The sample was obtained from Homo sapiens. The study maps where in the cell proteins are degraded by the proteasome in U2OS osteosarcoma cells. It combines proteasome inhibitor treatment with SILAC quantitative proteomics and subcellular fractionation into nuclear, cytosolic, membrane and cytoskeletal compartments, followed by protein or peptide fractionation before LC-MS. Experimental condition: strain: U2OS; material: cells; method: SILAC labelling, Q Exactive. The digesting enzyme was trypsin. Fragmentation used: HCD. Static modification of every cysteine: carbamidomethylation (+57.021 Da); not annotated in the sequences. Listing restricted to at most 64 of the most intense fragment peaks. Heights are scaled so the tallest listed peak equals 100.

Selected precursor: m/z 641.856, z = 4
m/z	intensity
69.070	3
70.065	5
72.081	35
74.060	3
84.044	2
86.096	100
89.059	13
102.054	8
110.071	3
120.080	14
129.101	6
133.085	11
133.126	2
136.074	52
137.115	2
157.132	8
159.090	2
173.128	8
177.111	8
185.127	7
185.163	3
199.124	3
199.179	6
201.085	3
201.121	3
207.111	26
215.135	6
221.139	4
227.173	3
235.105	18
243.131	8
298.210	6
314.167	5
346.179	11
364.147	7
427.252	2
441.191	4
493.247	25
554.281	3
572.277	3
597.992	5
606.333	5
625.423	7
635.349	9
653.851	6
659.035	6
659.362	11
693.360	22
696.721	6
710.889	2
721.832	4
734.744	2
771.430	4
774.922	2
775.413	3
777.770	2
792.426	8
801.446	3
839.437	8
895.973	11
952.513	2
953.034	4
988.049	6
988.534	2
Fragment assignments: y1++ at 74.060 | y12++ at 653.851 | y14++ at 774.922 | y15++ at 839.437 | y16++ at 895.973 | y17++ at 952.513 | y17+++ at 635.349 | y18++ at 988.049 | y18+++ at 659.035 | y19+++ at 696.721 | b2 at 235.105 | b3 at 364.147 | b21+++ at 777.770 | y1-H2O at 129.101 | a2 at 207.111 | internal LA-CO at 157.132 | internal LA at 185.127 | internal LL-CO at 199.179 | internal AE at 201.085 | internal EL-CO at 215.135 | internal LL at 227.173 | internal EL at 243.131 | internal LLA at 298.210 | internal AEL at 314.167 | internal AELL at 427.252 | immonium P at 70.065 | immonium E-H2O at 84.044 | immonium L/I at 86.096 | immonium E at 102.054 | immonium Y at 136.074
Peptide: YAELLAIIEELGKEIRPTYAGSK, probability 99%
Chemical formula: C117H190N28O36
Intensity explained: 58%
Bond coverage: 11 of 22
From protein: Cyclin-dependent kinase 2-associated protein 1 (CDK2AP1, O14519)
Position in protein: 63-85
Organism: Homo sapiens
Neutral mass: 2563.395 Da